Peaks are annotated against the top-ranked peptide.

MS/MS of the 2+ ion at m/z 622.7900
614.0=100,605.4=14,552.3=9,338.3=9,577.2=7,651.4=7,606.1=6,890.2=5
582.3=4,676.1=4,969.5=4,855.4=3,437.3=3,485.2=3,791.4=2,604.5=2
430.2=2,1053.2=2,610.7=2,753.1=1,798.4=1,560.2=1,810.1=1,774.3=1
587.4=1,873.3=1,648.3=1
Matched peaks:
y2	338.3
y3	437.3
y4	552.3
y5	651.4
y7	855.4
y8	969.5
y8^2	485.2
b4-17	430.2
b5-17	577.2
b7-17	791.4
p-18^2	614.0
Proposed peptide: QFNGM(ox)VDVYR
Chance of being right: 0.99
Modified residues: oxidation on M5
Theoretical neutral mass: 1243.5656 Da
Intensity explained: 76%
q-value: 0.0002
Observed mass: 1243.565 Da
Order not fixed by the main ion series: Q1-F2, G4-M5, Y9-R10

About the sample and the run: Species in the dataset: Bathymodiolus thermophilus and Bathymodiolus azoricus. The sample: material: gill tissue. The digest was prepared with trypsin. Expect fragment mass errors of up to 0.5 m/z.